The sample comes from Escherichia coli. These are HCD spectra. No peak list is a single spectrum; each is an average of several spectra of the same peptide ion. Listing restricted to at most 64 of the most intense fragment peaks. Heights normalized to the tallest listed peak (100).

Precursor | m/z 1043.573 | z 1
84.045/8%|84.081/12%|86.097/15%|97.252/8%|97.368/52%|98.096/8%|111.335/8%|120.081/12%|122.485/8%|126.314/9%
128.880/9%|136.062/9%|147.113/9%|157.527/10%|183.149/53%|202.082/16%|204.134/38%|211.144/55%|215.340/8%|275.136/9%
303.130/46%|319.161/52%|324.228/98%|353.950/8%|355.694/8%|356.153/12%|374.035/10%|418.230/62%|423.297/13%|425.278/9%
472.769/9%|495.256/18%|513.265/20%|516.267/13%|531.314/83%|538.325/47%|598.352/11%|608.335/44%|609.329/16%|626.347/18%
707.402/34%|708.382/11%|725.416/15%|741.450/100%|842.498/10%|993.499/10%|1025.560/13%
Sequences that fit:
1. SNTPILVDGK	99%
Modifications: none
Elemental formula: C45H78N12O16
Explained intensity: 80%
Backbone bonds with an ion: 7 of 9
Protein's organism: Escherichia coli
Fragment assignments:
  84.08 imm(K-NH3)
  86.10 imm(L/I)
  147.11 y1
  183.15 internal-PI-CO
  202.08 b2
  204.13 y2
  211.14 internal-PI
  275.14 a3
  303.13 b3
  319.16 y3
  324.23 internal-PIL
  418.23 y4
  423.30 internal-PILV
  425.28 internal-TPIL
  495.26 b5-H2O
  513.27 b5
  531.31 y5
  538.33 internal-PILVD
  598.35 a6
  608.34 b6-H2O
  609.33 b6-NH3
  626.35 b6
  707.40 b7-H2O
  725.42 b7
  741.45 y7
  842.50 y8
  1025.56 parent-H2O